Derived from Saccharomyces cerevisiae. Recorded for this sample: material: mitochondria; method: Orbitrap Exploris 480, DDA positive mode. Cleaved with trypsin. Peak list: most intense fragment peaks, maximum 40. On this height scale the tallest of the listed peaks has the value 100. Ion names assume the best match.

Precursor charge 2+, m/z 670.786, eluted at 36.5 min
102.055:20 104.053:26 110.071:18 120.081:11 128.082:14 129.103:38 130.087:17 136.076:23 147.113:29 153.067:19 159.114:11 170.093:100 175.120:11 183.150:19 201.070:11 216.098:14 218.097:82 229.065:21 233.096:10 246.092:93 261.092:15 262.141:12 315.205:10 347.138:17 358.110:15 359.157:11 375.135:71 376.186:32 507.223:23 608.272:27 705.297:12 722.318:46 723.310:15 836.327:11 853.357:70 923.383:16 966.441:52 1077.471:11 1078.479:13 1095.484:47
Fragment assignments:
y1	147.113
y2	262.141
y3	376.186
y4	507.223
y5	608.272
y6	722.318
y7	853.357
y8	966.441
y9	1095.484
b2	246.092
b3	375.135
y1-H2O	129.103
y1-NH3	130.087
y3-NH3	359.157
y7-NH3	836.327
y9-H2O	1077.471
b2-NH3	229.065
b3-NH3	358.110
a2	218.097
a3	347.138
internal NT	216.098
internal TM	233.096
internal ME	261.092
Imm-E	102.055
Imm-M	104.053
y9-H2O M+1	1078.479
Call: NMEIMNTMNDK (confidence 99%)
Modified residues: none | Monoisotopic mass: 1339.5570 Da | Matched intensity: 74% | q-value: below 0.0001 | Protein's organism: Saccharomyces cerevisiae | Observed mass: 1339.557 Da | Order taken from the database: N1-M2